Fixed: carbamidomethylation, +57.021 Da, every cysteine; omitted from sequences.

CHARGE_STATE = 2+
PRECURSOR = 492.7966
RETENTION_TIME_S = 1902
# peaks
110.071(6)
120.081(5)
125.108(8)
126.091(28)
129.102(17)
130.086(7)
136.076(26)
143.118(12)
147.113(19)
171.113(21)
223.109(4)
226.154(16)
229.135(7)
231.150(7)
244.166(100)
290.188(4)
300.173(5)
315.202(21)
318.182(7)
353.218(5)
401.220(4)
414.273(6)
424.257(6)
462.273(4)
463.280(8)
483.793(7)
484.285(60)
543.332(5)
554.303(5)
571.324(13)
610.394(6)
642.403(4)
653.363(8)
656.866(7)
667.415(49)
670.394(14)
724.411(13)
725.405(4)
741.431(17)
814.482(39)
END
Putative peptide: (+42.01)-KFGPVVAPK, probability 0.99
Modified residues: acetylation on the N-terminus
Error: -1.8 ppm
Bond coverage: 7 of 8
Protein match: Zyxin (ZYX, Q15942)
Organism: Homo sapiens
Ion assignments: 147.11 = y1 | 244.17 = y2 | 315.20 = y3 | 414.27 = y4 | 610.39 = y6 | 667.42 = y7 | 814.48 = y8 | 171.11 = b1 | 318.18 = b2 | 571.32 = b5 | 670.39 = b6 | 741.43 = b7 | 129.10 = y1-H2O | 130.09 = y1-NH3 | 226.15 = y2-H2O | 300.17 = b2-H2O | 554.30 = b5-NH3 | 653.36 = b6-NH3 | 724.41 = b7-NH3 | 143.12 = a1 | 290.19 = a2 | 543.33 = a5 | 642.40 = a6 | 483.79 = precursor-H2O 2+ | 484.29 = precursor-NH3 2+ | 353.22 = int(GPVV) | 401.22 = int(FGPV) | 120.08 = imm(F)

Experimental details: Species of origin: Homo sapiens. Cleaved with trypsin. Precursor fragmentation: HCD.